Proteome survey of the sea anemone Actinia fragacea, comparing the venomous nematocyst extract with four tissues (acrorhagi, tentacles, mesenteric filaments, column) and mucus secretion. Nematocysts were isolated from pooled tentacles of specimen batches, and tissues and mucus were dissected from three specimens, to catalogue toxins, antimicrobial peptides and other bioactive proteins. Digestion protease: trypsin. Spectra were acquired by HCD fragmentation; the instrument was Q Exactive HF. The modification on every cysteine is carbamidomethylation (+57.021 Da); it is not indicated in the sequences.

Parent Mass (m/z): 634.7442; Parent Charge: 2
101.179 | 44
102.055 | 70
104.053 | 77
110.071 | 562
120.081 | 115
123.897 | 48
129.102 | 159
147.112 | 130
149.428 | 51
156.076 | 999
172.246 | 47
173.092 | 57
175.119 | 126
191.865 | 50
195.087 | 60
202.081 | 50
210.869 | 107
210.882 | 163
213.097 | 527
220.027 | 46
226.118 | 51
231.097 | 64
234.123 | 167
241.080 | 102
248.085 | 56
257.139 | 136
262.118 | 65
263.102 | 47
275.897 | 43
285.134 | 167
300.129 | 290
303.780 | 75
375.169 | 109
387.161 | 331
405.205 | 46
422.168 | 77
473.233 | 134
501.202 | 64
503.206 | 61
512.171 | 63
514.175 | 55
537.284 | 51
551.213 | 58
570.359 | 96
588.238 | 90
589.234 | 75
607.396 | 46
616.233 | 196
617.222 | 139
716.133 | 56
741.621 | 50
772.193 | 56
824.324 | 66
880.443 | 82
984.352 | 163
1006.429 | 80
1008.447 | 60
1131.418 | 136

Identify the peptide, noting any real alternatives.
HFCCLECDK
Assignment confidence: almost certain, 99%

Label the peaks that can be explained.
{"E immonium": 102.055, "H immonium": 110.071, "F immonium": 120.081, "y1-H2O+": 129.102, "y1+": 147.112, "a2+": 257.139, "b2+": 285.134, "y3+": 422.168, "y4+": 551.213, "y6+": 824.324, "y7+": 984.352, "y8+": 1131.418}